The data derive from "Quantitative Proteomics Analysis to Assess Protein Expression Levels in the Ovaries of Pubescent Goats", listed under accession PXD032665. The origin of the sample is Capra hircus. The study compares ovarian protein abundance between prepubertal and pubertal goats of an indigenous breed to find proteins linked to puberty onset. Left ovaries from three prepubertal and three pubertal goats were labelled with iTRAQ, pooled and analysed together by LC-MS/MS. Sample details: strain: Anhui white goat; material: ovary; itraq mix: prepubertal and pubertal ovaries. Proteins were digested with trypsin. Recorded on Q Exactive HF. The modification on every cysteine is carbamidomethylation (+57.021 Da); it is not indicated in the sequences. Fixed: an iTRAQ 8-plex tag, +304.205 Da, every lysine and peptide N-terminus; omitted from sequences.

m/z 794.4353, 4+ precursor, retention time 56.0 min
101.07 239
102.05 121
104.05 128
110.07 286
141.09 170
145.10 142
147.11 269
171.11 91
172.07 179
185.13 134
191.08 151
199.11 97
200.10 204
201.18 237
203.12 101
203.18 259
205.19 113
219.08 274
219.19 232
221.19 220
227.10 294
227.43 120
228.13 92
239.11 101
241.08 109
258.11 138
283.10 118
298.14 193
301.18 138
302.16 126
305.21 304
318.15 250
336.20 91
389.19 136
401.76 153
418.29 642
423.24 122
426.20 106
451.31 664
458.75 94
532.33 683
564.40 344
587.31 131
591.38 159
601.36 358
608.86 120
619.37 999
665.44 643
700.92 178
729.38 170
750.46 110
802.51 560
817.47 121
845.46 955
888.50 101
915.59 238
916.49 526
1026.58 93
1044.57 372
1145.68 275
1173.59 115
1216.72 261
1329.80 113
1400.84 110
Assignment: LNSPEAQEGNLSMVALATELHTIK [firm]
Chemical formula: C124[13C]14H232N36[15N]2O44S
Precursor mass error: -3.0 ppm
Cleavages seen: 17 of 23
Observed mass: 3173.712 Da
Residues whose order the peaks leave open: P4-E5, G9-M13, T18-E19
Explained peaks: 101.07 (imm(Q)), 102.05 (imm(E)), 104.05 (imm(M)), 110.07 (imm(H)), 171.11 (VA internal), 172.07 (GN internal), 185.13 (AL internal), 191.08 (SM-CO internal), 199.11 (PE-CO internal), 200.10 (AQ internal), 219.08 (SM internal), 227.10 (PE internal), 228.13 (NL internal), 239.11 (HT internal), 258.11 (QE internal), 305.21 (tag ion), 318.15 (SMV internal), 389.19 (SMVA internal), 401.76 (y4++), 418.29 (b1), 426.20 (PEAQ internal), 451.31 (y1), 532.33 (b2), 564.40 (y2), 591.38 (a3), 601.36 (b3-H2O), 608.86 (y8++), 619.37 (b3), 665.44 (y3), 700.92 (y10++), 750.46 (y11++), 802.51 (y4), 817.47 (a5), 845.46 (b5), 888.50 (a6), 915.59 (y5), 916.49 (b6), 1044.57 (b7), 1145.68 (y7), 1173.59 (b8), 1216.72 (y8), 1329.80 (y9), 1400.84 (y10)